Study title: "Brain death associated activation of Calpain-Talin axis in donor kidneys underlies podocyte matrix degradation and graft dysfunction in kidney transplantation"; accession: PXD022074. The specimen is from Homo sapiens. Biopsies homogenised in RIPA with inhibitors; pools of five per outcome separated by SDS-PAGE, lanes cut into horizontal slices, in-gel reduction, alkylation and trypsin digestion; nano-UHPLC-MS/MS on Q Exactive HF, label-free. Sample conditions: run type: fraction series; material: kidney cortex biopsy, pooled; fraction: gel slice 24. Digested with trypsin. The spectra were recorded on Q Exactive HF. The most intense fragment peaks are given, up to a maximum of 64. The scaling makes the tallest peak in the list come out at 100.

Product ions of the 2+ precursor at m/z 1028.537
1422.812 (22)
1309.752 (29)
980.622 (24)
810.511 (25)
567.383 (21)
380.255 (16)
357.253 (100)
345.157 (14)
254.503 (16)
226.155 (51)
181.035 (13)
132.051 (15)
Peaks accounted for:
357.253: y_3 +PKL
567.383: y_5 +PI
810.511: y_8 +AAT
980.622: y_10 +AV
1309.752: y_13 +ESI
226.155: int PK
Putative IDs: {"GTDEC(cam)AIESIAVAATPIPKL": "90%"}
Mods: carbamidomethylation on C5
Formula: C89H150N22O31S
Monoisotopic mass: 2055.0558 Da
Observed mass: 2055.059 Da
Residues the ladder does not order: G1-I7, E8-I10, A11-V12, A13-T15, P16-I17, P18-L20